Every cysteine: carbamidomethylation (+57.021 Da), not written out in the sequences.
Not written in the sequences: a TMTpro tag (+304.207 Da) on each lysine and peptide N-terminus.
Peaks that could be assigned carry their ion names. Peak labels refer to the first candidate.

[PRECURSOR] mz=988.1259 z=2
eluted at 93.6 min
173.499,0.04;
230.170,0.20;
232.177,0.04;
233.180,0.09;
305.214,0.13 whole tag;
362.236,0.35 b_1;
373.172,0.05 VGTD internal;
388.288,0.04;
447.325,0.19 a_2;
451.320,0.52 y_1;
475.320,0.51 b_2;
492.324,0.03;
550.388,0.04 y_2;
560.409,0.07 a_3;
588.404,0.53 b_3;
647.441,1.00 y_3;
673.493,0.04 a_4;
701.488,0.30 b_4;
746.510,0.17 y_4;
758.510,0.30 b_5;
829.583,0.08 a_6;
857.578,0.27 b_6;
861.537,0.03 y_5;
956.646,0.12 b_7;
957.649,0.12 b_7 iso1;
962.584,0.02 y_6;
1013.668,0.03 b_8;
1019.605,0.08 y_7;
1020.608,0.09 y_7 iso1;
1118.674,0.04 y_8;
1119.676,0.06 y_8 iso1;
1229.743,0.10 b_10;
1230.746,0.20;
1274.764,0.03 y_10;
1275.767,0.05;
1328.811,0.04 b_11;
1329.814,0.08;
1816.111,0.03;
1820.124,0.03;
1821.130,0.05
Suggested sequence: GILLGVVGTDVPVK
Estimated probability: 99%
Elemental formula: C79[13C]14H161N17[15N]4O24
Theoretical neutral mass: 1974.2374 Da
Explained intensity: 86%
Source protein: Voltage-dependent calcium channel subunit alpha-2/delta-3 (Cacna2d3, Q8CFG5)
Location: 488-501
Precursor neutral mass: 1974.237 Da
Residues whose order the peaks leave open: none

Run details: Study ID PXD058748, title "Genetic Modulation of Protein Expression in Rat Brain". Taxonomy: Rattus norvegicus. Experimental condition: material: whole brain. Digestion enzyme: trypsin. Spectra from Orbitrap Fusion, fragmentation method HCD.